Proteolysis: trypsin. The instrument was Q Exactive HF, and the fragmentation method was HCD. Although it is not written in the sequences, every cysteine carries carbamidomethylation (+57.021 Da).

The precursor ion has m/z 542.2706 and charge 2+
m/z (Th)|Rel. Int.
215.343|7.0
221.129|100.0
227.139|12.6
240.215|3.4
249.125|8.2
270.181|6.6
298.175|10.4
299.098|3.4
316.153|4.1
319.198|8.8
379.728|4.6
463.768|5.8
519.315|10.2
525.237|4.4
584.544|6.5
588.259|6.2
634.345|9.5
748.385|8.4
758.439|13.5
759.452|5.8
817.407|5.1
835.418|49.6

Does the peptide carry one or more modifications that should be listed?
Yes. Present: lactylation on K6.

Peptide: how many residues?
9 residues long.

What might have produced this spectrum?
TFSNDK(lac)ATK
Match probability: 0.90

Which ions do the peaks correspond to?
221.129 → a(2)
249.125 → b(2)
316.153 → int DK(lac)
319.198 → y(3)
519.315 → y(4)
634.345 → y(5)
748.385 → y(6)
817.407 → y(7)-H2O
835.418 → y(7)